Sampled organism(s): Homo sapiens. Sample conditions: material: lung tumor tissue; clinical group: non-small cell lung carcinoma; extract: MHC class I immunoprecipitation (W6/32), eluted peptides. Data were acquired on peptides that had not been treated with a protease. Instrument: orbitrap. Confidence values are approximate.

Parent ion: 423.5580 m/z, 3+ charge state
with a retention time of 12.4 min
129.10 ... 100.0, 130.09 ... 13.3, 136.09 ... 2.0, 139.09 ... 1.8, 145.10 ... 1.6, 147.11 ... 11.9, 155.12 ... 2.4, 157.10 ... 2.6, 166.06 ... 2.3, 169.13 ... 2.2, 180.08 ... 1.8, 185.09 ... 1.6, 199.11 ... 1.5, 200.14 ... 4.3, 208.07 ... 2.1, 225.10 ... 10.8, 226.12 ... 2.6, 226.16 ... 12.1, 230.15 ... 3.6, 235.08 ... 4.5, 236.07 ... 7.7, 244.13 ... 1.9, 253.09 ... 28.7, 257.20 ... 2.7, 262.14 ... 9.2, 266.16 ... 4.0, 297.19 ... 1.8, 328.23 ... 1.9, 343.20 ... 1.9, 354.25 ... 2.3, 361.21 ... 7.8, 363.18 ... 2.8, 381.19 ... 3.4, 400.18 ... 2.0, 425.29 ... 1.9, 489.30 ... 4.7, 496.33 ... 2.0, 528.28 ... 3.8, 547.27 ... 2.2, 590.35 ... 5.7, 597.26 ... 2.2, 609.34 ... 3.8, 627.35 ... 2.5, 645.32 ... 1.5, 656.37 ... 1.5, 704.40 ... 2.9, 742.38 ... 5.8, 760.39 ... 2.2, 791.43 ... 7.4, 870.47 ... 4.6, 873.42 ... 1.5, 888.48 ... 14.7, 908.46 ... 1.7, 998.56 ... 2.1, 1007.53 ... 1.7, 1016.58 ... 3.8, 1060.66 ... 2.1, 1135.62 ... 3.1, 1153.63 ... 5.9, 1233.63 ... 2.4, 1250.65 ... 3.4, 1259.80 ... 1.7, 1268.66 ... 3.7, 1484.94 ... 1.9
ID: DHKPSNTKVDK
Match confidence: very strong, 99%
Alternative assignments: none in contention
PTMs: none
Chemical formula: C53H89N17O19
Calculated monoisotopic mass: 1267.6521 Da
Mass error: +0.1 ppm
Matched intensity: 79%
Precursor neutral mass: 1267.652 Da
Annotation: [(147.11, "y1"), (262.14, "y2"), (361.21, "y3"), (489.30, "y4"), (590.35, "y5"), (704.40, "y6"), (791.43, "y7"), (888.48, "y8"), (1016.58, "y9"), (1153.63, "y10"), (253.09, "b2"), (381.19, "b3"), (908.46, "b8"), (1007.53, "b9"), (129.10, "y1-H2O"), (130.09, "y1-NH3"), (244.13, "y2-H2O"), (343.20, "y3-H2O"), (870.47, "y8-H2O"), (998.56, "y9-H2O"), (1135.62, "y10-H2O"), (235.08, "b2-H2O"), (363.18, "b3-H2O"), (225.10, "a2"), (1268.66, "precursor"), (157.10, "internal PS-CO"), (185.09, "internal PS"), (226.16, "internal KP"), (230.15, "internal TK"), (266.16, "internal HK"), (400.18, "internal PSNT"), (528.28, "internal PSNTK"), (627.35, "internal PSNTKV")]